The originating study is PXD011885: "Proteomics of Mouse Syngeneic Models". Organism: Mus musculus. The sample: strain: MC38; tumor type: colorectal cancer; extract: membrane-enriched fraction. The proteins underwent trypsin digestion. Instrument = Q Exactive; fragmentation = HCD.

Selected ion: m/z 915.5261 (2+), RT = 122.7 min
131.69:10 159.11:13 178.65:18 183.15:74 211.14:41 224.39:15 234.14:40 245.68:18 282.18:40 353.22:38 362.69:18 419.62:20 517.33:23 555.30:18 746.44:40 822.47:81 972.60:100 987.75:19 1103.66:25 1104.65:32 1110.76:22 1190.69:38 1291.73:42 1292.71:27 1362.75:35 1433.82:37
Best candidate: SVPLAATSMLITQGLISK [firm]
Calculated monoisotopic mass: 1829.0332 Da
Error: +2.4 ppm
Intensity explained: 79%
Backbone bonds with an ion: 10 of 17
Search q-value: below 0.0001
Source protein: OCIA domain-containing protein 1 (Ociad1, Q9CRD0)
Position in protein: 47-64
Taxon: Mus musculus
Measured neutral mass: 1829.038 Da
Interpreted peaks: y_9 = 972.60 | y_16++ = 822.47 | int PL-CO = 183.15 | y_12 = 1291.73 | int PL = 211.14 | y_7 = 746.44 | int PLA = 282.18 | y_2 = 234.14 | int PLAA = 353.22 | y_11 = 1190.69 | y_14 = 1433.82 | y_13 = 1362.75 | y_10 iso1 = 1104.65 | y_10 = 1103.66 | y_5 = 517.33 | a_2 = 159.11